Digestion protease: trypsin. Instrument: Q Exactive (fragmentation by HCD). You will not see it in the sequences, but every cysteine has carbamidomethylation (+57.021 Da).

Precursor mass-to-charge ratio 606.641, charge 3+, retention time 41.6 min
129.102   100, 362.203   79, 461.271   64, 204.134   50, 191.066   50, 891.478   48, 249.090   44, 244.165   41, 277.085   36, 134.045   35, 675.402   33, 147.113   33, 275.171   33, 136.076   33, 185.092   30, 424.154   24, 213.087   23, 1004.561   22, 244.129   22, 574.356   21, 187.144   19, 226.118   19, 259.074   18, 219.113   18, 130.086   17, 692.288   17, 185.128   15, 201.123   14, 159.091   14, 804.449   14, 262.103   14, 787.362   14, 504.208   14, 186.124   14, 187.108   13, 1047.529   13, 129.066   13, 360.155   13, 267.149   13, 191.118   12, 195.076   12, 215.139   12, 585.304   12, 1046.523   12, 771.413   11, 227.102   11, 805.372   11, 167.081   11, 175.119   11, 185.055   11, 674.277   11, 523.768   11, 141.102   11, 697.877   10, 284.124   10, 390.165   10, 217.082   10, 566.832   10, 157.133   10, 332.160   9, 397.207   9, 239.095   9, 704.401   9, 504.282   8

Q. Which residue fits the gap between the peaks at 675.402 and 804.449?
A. The step is 129.047; glutamate (E) has residue mass 129.043 and matches it.

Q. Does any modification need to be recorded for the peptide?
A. Yes. What should be reported: oxidation on M1.

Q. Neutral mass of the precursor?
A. 1816.901 Da, calculated as (m/z − 1.00728) × 3.

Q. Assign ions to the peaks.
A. 147.113 y1 | 204.134 y2 | 275.171 y3 | 362.203 y4 | 461.271 y5 | 574.356 y6 | 675.402 y7 | 804.449 y8 | 891.478 y9 | 1004.561 y10 | 566.832 y11^2 | 697.877 y13^2 | 771.413 y14^2 | 277.085 b2 | 424.154 b3 | 129.102 y1-H2O | 130.086 y1-NH3 | 186.124 y2-H2O | 187.108 y2-NH3 | 213.087 b2-CH4SO | 259.074 b2-H2O | 360.155 b3-CH4SO | 249.090 a2 | 585.304 precursor-CH4SO^3 | 129.066 internal-AG | 187.144 internal-TI-CO | 201.123 internal-LS | 215.139 internal-TI | 217.082 internal-SE | 244.129 internal-DK | 504.282 internal-FDKL

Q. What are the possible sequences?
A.
  M(ox)EFFDKLSETIVSAGK (prob. 99%)

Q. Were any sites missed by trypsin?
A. Count: 1. Location: after K6.